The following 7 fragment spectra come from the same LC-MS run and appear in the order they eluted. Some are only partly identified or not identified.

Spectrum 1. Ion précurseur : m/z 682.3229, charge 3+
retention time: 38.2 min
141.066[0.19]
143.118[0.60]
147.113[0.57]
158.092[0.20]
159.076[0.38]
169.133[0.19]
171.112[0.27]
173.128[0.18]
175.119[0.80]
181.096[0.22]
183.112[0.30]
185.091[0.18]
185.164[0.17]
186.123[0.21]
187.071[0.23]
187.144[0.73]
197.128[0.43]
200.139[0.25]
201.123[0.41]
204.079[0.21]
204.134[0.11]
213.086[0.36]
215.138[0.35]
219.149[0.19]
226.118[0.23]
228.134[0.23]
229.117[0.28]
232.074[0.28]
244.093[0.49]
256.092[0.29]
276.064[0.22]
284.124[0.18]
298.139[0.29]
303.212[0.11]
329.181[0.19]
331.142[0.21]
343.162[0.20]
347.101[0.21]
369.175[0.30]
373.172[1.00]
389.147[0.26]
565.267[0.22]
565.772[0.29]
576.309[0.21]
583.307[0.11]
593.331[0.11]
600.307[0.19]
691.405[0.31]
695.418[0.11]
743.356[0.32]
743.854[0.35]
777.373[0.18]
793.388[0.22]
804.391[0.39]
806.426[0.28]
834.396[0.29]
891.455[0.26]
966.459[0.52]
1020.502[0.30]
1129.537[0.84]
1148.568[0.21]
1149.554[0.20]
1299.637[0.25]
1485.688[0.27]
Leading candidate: LDC(+57.02)AVGEGIYC(+57.02)DSTSIRK at M+1 (near certain)
Marked peaks:
mz,ion
147.113,y1
303.212,y2
691.405,y6
806.426,y7
966.459,y8
1129.537,y9
565.267,y9++
1299.637,y11
1485.688,y13
743.356,y13++
229.117,b2
389.147,b3
200.139,y3-NH3++
201.123,a2
228.134,internal-AVG
244.093,internal-GEG
331.142,internal-C(+57.02)AV
343.162,internal-VGEG
347.101,internal-DC(+57.02)A
565.772,y9++ iso1
743.854,y13++ iso1

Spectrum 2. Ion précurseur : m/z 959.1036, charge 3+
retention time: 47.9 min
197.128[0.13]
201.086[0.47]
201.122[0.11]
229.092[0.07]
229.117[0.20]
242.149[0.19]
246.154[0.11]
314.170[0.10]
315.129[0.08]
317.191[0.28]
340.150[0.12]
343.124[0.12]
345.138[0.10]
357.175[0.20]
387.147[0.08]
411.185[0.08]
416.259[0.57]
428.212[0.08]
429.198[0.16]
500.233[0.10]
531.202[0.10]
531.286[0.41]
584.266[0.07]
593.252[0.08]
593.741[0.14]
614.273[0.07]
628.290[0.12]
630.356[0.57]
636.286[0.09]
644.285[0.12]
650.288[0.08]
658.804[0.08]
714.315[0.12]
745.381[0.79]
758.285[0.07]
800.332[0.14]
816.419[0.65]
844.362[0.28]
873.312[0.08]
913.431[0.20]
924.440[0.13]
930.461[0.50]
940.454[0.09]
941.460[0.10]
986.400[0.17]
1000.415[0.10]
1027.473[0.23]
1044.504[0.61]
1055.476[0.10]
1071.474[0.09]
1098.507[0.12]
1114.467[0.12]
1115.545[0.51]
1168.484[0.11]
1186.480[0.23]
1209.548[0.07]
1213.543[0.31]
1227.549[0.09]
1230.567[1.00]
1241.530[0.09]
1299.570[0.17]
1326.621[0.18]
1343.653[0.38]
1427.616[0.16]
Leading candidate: none found

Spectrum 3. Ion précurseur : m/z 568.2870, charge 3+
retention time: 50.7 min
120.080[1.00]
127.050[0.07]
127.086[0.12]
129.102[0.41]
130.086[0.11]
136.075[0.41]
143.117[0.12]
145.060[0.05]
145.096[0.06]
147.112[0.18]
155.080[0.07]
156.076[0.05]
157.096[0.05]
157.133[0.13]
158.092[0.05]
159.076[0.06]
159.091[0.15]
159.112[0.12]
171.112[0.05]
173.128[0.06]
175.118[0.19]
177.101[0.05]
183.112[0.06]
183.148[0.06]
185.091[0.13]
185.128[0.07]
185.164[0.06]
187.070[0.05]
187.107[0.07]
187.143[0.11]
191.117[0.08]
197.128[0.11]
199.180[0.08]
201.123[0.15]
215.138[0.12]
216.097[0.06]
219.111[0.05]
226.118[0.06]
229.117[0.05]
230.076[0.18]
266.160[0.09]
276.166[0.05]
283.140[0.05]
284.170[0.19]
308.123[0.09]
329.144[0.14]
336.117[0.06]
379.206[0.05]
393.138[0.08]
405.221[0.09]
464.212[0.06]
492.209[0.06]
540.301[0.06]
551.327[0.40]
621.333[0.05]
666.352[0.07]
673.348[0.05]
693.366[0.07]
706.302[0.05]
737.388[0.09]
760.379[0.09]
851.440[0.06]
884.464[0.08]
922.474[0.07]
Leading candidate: (+57.02)-VGDYVDIFADPAVHK (toss-up) or VGD(+57.02)YVDIFADPAVHK (long shot)
Too few site-determining ions to place the modification firmly.
Marked peaks for the leading candidate:
mz,ion
147.112,y1
284.170,y2
551.327,y5
276.166,y5++
666.352,y6
737.388,y7
884.464,y8
157.096,b1
329.144,b3
492.209,b4
706.302,b6
130.086,y1-NH3
266.160,y2-H2O
129.102,a1
464.212,a4
143.117,internal-AV-CO
159.076,internal-AD-CO
171.112,internal-AV
187.070,internal-AD
191.117,internal-FA-CO
201.123,internal-DI-CO
219.111,internal-FA
229.117,internal-DI
336.117,internal-GDY
405.221,internal-PAVH
120.080,imm F
136.075,imm Y

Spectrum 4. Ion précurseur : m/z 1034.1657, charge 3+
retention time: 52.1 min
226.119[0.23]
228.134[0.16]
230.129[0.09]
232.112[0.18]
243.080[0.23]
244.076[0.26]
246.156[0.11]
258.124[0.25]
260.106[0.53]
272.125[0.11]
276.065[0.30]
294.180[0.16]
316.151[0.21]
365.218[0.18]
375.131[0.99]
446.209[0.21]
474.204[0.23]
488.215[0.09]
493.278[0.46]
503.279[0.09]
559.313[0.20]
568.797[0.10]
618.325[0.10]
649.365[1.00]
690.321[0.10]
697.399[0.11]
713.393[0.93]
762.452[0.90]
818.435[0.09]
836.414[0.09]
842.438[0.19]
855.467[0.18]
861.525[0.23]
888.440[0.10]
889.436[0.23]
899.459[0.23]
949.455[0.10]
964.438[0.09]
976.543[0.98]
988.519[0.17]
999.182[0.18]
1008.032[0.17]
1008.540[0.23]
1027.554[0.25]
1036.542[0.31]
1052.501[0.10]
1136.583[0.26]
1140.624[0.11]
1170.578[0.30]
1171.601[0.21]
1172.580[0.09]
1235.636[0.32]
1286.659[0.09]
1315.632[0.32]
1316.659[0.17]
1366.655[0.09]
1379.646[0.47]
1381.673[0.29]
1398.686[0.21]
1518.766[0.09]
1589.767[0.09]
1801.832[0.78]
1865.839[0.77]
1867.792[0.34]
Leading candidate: no reliable match

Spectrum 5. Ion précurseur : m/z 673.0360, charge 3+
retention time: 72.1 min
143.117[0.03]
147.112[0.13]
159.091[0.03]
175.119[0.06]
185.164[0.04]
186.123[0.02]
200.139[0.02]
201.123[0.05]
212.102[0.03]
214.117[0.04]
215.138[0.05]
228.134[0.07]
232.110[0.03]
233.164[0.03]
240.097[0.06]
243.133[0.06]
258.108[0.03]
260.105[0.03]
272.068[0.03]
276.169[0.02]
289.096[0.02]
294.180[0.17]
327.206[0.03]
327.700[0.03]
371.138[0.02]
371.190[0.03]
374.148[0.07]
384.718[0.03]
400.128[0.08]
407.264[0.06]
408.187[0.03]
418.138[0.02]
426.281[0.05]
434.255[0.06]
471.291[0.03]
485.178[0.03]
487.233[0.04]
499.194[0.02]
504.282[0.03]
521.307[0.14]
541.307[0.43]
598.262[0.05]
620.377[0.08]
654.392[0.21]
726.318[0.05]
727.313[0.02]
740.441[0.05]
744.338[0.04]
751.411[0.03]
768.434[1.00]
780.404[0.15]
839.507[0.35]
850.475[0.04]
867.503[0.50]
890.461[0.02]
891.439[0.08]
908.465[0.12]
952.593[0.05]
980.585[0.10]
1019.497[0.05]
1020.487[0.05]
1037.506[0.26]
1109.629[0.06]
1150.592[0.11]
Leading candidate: (+57.02)-RLVDLNVIEQC(+57.02)VNLFK (likely)
Marked peaks:
mz,ion
147.112,y1
294.180,y2
407.264,y3
521.307,y4
620.377,y5
780.404,y6
908.465,y7
1037.506,y8
1150.592,y9
426.281,b3
541.307,b4
654.392,b5
327.700,b5++
768.434,b6
384.718,b6++
867.503,b7
434.255,b7++
980.585,b8
1109.629,b9
276.169,y2-H2O
504.282,y4-NH3
891.439,y7-NH3
1019.497,y8-H2O
1020.487,y8-NH3
751.411,b6-NH3
850.475,b7-NH3
740.441,a6
839.507,a7
952.593,a8
186.123,internal-NV-CO
200.139,internal-LN-CO
214.117,internal-NV
215.138,internal-IE-CO
228.134,internal-LN
232.110,internal-C(+57.02)V-CO
240.097,internal-EQ-H2O
243.133,internal-IE
258.108,internal-EQ
260.105,internal-C(+57.02)V
289.096,internal-QC(+57.02)
371.190,internal-IEQ
374.148,internal-C(+57.02)VN
400.128,internal-EQC(+57.02)-H2O
418.138,internal-EQC(+57.02)
487.233,internal-C(+57.02)VNL

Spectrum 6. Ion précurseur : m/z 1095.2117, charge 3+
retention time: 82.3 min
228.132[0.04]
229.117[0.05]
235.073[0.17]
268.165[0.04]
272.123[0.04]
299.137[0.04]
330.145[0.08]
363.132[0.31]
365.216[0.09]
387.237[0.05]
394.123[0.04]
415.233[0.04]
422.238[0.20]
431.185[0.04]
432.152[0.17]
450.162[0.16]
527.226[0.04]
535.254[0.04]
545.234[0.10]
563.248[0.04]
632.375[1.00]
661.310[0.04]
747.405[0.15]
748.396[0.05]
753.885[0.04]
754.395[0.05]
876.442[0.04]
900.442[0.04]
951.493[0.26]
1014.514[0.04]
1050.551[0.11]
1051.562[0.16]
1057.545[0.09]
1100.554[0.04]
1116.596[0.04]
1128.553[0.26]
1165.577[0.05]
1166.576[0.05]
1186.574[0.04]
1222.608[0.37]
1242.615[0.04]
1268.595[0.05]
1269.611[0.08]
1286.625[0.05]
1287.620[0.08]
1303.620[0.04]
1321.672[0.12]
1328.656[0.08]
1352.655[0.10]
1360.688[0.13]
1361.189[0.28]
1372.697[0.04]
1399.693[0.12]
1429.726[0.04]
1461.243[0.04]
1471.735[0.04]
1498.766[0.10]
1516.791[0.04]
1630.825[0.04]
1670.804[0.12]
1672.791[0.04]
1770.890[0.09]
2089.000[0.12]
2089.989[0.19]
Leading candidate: M(+15.99)SQSLPFMERPAALDGTLVGDVGFDPLGFAK at M+1 (very likely)
Marked peaks:
mz,ion
365.216,y3
422.238,y4
268.165,y5++
632.375,y6
747.405,y7
951.493,y9
1050.551,y10
1165.577,y11
1222.608,y12
1321.672,y13
1360.688,y26++
235.073,b2
363.132,b3
450.162,b4
563.248,b5
1166.576,b22++
1268.595,b24++
299.137,b3-CH4SO
432.152,b4-H2O
545.234,b5-H2O
1672.791,b15-H2O
1186.574,b23-NH3++
535.254,a5
229.117,internal-LD
272.123,internal-VGD
415.233,internal-PLGF
661.310,internal-PFMER
1051.562,y10 iso1
1361.189,y26++ iso1

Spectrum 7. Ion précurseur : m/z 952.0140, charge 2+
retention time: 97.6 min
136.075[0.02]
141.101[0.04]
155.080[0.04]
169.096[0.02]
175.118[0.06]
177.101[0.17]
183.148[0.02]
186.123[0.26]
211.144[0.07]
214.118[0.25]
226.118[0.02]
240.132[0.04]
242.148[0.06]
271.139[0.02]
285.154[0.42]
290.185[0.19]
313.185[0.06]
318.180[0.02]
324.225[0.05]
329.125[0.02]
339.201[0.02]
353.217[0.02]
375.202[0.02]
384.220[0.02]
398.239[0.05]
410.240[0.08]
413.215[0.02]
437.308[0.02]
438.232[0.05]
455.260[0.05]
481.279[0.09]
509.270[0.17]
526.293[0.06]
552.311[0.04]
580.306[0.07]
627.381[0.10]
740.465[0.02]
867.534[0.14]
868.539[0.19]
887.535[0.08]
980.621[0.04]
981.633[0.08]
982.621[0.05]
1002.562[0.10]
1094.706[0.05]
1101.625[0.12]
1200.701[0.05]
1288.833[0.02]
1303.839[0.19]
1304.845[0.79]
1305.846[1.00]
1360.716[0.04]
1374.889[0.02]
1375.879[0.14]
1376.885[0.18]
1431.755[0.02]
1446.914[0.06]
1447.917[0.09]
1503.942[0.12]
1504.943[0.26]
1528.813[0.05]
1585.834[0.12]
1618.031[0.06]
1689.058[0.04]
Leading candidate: (+57.02)-FIGPAC(+57.02)VVDFLPLLER (likely)
Marked peaks:
mz,ion
175.118,y1
627.381,y5
740.465,y6
887.535,y7
1002.562,y8
1101.625,y9
1200.701,y10
1360.716,y11
1431.755,y12
1528.813,y13
1585.834,y14
318.180,b2
375.202,b3
177.101,a1
290.185,a2

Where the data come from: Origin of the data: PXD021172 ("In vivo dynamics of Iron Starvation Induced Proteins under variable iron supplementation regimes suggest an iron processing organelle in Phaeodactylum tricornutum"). Taxonomy: Phaeodactylum tricornutum. Sample conditions: material: cells. Peptides were produced with trypsin as the protease. The experiment used Q Exactive Plus as its mass spectrometer.